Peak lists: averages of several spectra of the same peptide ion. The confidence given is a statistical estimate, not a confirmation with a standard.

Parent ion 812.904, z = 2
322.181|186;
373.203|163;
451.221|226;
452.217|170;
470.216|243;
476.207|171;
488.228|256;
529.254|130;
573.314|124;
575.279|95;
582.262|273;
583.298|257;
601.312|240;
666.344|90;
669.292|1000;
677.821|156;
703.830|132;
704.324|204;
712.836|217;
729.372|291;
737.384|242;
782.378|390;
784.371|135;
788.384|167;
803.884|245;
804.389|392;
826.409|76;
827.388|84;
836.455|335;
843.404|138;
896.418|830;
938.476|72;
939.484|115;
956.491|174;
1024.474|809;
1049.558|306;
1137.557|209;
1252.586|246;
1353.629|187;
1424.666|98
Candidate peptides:
1. SLATDLQNLSMEFR - secure
Modifications: none | Formula: C69H113N19O24S | Theoretical neutral mass: 1623.7927 Da | Intensity explained: 77% | Bonds covered: 11 of 13 | Stretches of unproven order: S1-L2, F13-R14
Ions assigned: 322.181 -> y_2+; 451.221 -> y_3+; 582.262 -> y_4+; 669.292 -> y_5+; 782.378 -> y_6+; 896.418 -> y_7+; 1024.474 -> y_8+; 1137.557 -> y_9+; 1252.586 -> y_10+; 1353.629 -> y_11+; 1424.666 -> y_12+; 712.836 -> y_12++; 373.203 -> b_4+; 488.228 -> b_5+; 601.312 -> b_6+; 729.372 -> b_7+; 843.404 -> b_8+; 956.491 -> b_9+; 703.830 -> y_12-H2O++; 704.324 -> y_12-NH3++; 470.216 -> b_5-H2O+; 583.298 -> b_6-H2O+; 938.476 -> b_9-H2O+; 573.314 -> a_6+; 803.884 -> parent-H2O++; 804.389 -> parent-H2O++ isotope

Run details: The sample under study is from Zea mays. Dissociation method: CID.